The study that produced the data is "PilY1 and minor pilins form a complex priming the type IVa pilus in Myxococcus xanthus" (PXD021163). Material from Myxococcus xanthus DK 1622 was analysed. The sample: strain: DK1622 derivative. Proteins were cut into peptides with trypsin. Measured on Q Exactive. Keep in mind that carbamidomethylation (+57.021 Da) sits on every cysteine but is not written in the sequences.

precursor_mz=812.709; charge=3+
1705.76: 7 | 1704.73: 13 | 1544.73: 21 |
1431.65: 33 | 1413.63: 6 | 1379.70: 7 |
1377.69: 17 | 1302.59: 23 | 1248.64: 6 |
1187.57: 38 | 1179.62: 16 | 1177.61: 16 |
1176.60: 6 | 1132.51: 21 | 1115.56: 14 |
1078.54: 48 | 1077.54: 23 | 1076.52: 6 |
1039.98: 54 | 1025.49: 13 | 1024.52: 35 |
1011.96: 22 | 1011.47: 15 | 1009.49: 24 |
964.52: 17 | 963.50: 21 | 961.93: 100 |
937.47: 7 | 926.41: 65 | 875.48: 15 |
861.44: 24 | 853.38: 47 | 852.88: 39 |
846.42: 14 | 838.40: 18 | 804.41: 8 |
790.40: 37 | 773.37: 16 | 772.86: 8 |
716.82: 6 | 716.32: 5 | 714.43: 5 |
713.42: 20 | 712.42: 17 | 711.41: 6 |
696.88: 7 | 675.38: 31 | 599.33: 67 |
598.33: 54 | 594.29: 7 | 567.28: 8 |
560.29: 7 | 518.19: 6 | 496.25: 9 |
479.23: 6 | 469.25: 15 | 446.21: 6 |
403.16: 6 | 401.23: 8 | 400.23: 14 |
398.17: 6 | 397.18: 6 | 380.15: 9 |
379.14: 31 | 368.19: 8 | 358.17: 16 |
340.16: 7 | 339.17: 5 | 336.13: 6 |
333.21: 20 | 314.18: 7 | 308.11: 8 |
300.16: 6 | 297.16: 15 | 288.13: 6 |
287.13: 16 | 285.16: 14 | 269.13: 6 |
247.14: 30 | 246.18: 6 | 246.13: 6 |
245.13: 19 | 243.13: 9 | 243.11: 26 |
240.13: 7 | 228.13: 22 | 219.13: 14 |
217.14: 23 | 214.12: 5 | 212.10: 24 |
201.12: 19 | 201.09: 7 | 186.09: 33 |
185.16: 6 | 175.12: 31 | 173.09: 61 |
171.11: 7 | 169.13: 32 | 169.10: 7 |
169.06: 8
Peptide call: ATGQGVAFCIEDYYADRGESVK
Estimated probability: 99%
Modifications: only the fixed ones | Share of listed intensity explained: 54% | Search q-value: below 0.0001 | Source protein: Glu/Leu/Phe/Val dehydrogenase family protein (MXAN_4327, Q1D4C2) | Protein positions: 262-283 | Protein's organism: Myxococcus xanthus | Observed mass: 2435.105 Da | Residues whose order the peaks leave open: A1-T2, G3-Q4, R17-E19, V21-K22
Explained peaks:
m/z 961.93: y16²⁺
m/z 926.41: y15²⁺
m/z 173.09: b2
m/z 1039.98: y18²⁺
m/z 853.38: y14²⁺ iso1
m/z 852.88: y14²⁺
m/z 1187.57: y10
m/z 790.40: y7
m/z 1024.52: y9
m/z 1431.65: y12
m/z 186.09: GQ internal
m/z 379.14: AFC internal
m/z 675.38: y6
m/z 243.11: GQG internal
m/z 861.44: y8
m/z 212.10: b3-H2O
m/z 1302.59: y11
m/z 228.13: GVA internal
m/z 1544.73: y13
m/z 1132.51: y20²⁺
m/z 333.21: y3
m/z 287.13: TGQ internal
m/z 358.17: b4
m/z 773.37: y7-NH3
m/z 1011.47: y17²⁺
m/z 285.16: QGV internal
m/z 1704.73: y14
m/z 243.13: IE internal
m/z 496.25: b6-H2O
m/z 308.11: FC internal
m/z 772.86: y13²⁺
m/z 567.28: b7-H2O
m/z 171.11: VA internal
m/z 340.16: b4-H2O
m/z 594.29: y10²⁺
m/z 246.18: y2
m/z 403.16: CIE internal
m/z 716.82: y12²⁺ iso1
m/z 269.13: TGQ-H2O internal
m/z 518.19: CIED internal
m/z 1413.63: y12-H2O
m/z 397.18: b5-H2O
m/z 398.17: b5-NH3
m/z 716.32: y12²⁺